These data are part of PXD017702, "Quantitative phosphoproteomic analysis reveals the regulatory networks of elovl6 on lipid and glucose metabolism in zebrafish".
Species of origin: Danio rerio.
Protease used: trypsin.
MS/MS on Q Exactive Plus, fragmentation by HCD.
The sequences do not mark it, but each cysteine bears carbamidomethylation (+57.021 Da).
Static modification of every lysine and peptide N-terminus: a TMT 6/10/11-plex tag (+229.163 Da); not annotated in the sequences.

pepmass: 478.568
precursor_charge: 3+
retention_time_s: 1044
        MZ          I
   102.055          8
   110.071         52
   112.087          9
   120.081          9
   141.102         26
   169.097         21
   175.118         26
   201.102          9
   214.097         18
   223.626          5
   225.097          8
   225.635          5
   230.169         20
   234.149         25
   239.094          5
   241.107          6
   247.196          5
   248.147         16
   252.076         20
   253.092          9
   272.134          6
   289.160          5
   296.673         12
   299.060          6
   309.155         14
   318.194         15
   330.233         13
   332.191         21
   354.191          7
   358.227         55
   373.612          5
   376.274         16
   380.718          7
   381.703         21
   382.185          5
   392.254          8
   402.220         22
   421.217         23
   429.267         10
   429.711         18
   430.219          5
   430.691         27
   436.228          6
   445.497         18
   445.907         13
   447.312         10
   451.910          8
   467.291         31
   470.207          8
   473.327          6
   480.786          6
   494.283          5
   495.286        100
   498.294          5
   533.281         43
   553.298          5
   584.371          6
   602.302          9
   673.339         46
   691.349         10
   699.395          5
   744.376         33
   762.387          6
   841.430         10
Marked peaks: [(175.12, "y1"), (289.16, "y2"), (436.23, "y3"), (533.28, "y4"), (470.21, "y8²⁺"), (358.23, "b1"), (495.29, "b2"), (248.15, "b2²⁺"), (296.67, "b3²⁺"), (332.19, "b4²⁺"), (272.13, "y2-NH3"), (602.30, "y5-H3PO4"), (673.34, "y6-H3PO4"), (744.38, "y7-H3PO4"), (841.43, "y8-H3PO4"), (421.22, "y8-H3PO4²⁺"), (402.22, "b6-H3PO4²⁺"), (330.23, "a1"), (467.29, "a2"), (445.91, "parent-H3PO4³⁺"), (141.10, "internal PA-CO"), (169.10, "internal PA"), (110.07, "immonium H"), (112.09, "immonium R-NH3"), (120.08, "immonium F"), (230.17, "whole tag")]
Candidates, best first:
1. QHPAAS(+79.97)PFNR (prob. 99%)
PTMs: phosphorylation on S6
Chemical formula: C57[13C]4H94N18[15N]O19P
Calculated monoisotopic mass: 1432.6816 Da
Intensity explained: 63%
Cleavages seen: 8 of 9
Protein match: Transmembrane protein 54b isoform X1 (tmem54b, A0AC58HYB6)
Stretches of unproven order: A5-S6